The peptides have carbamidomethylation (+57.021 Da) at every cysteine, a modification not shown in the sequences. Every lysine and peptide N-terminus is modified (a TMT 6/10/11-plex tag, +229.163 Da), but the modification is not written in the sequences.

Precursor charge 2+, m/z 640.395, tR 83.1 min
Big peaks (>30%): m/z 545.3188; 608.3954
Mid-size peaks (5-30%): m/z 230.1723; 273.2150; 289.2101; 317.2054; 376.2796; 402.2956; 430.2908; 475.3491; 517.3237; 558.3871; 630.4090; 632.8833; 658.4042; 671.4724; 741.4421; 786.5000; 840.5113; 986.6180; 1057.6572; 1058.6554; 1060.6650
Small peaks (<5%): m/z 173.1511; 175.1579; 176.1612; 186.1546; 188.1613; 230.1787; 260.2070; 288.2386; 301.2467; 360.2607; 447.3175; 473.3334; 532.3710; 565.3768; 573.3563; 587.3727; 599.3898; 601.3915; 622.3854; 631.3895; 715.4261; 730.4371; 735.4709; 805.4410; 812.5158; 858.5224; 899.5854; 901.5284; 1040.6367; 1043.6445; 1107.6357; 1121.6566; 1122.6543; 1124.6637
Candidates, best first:
  SIDLM(ox)VK | 0.99
Chemical formula: C51[13C]8H104N10[15N]2O16S
Calculated monoisotopic mass: 1278.7623 Da
Share of listed intensity explained: 72%
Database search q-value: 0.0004
Protein: Methyl-accepting chemotaxis sensory transducer (Dhaf_4543, B8FWP6)
Protein positions: 534-540
Protein's organism: Desulfitobacterium hafniense
Neutral mass: 1278.775 Da
Residues whose order the peaks leave open: none
Peaks accounted for:
230.1723,whole tag
289.2101,a1
317.2054,b1
376.2796,y1
402.2956,a2
430.2908,b2
475.3491,y2
517.3237,a3
545.3188,b3
558.3871,y3-CH4SO
608.3954,prec-CH4SO²⁺
622.3854,y3
630.4090,a4
631.3895,prec-H2O²⁺
658.4042,b4
671.4724,y4-CH4SO
735.4709,y4
741.4421,b5-CH4SO
786.5000,y5-CH4SO
805.4410,b5
840.5113,b6-CH4SO
899.5854,y6-CH4SO

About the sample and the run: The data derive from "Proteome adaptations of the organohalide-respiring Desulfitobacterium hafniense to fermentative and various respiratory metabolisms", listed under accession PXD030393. The sample originates from Desulfitobacterium hafniense DCB-2. Experimental condition: strain: DCB-2; material: cells; extract: OFF-Gel peptide fraction; fraction: 06. Digest: trypsin. Instrument and fragmentation method: Orbitrap Fusion Lumos, HCD.